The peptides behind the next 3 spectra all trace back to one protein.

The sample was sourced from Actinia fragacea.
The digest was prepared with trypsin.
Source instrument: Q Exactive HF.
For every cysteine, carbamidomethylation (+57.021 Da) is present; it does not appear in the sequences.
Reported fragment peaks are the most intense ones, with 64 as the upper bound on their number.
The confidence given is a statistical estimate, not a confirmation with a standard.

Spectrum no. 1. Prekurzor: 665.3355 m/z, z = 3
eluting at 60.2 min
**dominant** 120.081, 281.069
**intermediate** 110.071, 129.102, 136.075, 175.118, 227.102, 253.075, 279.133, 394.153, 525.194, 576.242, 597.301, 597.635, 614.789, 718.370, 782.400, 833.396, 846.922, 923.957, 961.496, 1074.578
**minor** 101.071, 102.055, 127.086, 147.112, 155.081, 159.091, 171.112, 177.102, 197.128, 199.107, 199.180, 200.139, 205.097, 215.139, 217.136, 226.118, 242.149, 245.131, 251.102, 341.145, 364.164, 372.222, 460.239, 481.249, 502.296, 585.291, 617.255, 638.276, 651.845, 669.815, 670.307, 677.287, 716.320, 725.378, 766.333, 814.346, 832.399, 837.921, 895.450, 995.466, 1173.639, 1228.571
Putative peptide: FGPENFEVIKDSEIVDR (confident)
Peak annotations: 175.118 -> y1 | 502.296 -> y4 | 718.370 -> y6 | 833.396 -> y7 | 961.496 -> y8 | 481.249 -> y8(2+) | 1074.578 -> y9 | 1173.639 -> y10 | 651.845 -> y11(2+) | 725.378 -> y12(2+) | 782.400 -> y13(2+) | 846.922 -> y14(2+) | 895.450 -> y15(2+) | 597.301 -> y15(3+) | 923.957 -> y16(2+) | 205.097 -> b2 | 837.921 -> y14-18(2+) | 177.102 -> a2 | 341.145 -> int PEN | 617.255 -> int PENFE | 716.320 -> int PENFEV | 102.055 -> immonium E | 120.081 -> immonium F | 597.635 -> y15(3+) 13C

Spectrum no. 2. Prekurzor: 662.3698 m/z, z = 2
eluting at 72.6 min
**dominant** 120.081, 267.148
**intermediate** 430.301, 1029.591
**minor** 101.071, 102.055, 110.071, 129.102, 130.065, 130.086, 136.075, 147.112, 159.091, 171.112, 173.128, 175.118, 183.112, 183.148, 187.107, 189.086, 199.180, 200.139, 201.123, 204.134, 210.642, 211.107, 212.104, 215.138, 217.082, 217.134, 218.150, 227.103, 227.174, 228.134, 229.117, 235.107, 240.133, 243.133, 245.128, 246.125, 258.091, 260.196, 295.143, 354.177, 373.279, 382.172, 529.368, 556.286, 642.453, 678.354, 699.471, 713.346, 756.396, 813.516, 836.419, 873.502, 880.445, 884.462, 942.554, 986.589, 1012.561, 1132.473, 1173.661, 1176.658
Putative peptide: FFSENGLVGLLK (confident)
Peak annotations: 147.112 -> y1 | 260.196 -> y2 | 373.279 -> y3 | 430.301 -> y4 | 529.368 -> y5 | 642.453 -> y6 | 699.471 -> y7 | 813.516 -> y8 | 942.554 -> y9 | 1029.591 -> y10 | 1176.658 -> y11 | 295.143 -> b2 | 382.172 -> b3 | 129.102 -> y1-18 | 130.086 -> y1-17 | 1012.561 -> y10-17 | 267.148 -> a2 | 354.177 -> a3 | 171.112 -> int GL | 189.086 -> int SE-28 | 199.180 -> int LL-28 | 217.082 -> int SE | 227.174 -> int LL | 235.107 -> int FS | 102.055 -> immonium E | 120.081 -> immonium F

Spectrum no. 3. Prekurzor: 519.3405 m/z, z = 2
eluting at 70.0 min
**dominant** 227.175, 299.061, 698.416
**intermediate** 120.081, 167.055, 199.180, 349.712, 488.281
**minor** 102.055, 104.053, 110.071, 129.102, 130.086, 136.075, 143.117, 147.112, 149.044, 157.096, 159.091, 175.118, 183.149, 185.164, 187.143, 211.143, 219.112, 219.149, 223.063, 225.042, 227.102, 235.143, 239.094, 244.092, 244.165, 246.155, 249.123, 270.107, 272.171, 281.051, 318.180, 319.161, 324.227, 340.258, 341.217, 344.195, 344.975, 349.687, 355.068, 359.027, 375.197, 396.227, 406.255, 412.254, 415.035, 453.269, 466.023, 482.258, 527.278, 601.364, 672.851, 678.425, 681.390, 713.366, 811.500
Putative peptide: LLIPILEAR (confident)
Peak annotations: 175.118 -> y1 | 246.155 -> y2 | 375.197 -> y3 | 488.281 -> y4 | 601.364 -> y5 | 698.416 -> y6 | 349.712 -> y6(2+) | 811.500 -> y7 | 406.255 -> y7(2+) | 227.175 -> b2 | 340.258 -> b3 | 681.390 -> y6-17 | 199.180 -> a2 | 183.149 -> int IP-28 | 211.143 -> int IP | 324.227 -> int LIP | 453.269 -> int PILE | 102.055 -> immonium E

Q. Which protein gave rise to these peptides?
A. Dedicator of cytokinesis protein 7-like (LOC116301701, A0A6P8IJN2, Actinia tenebrosa).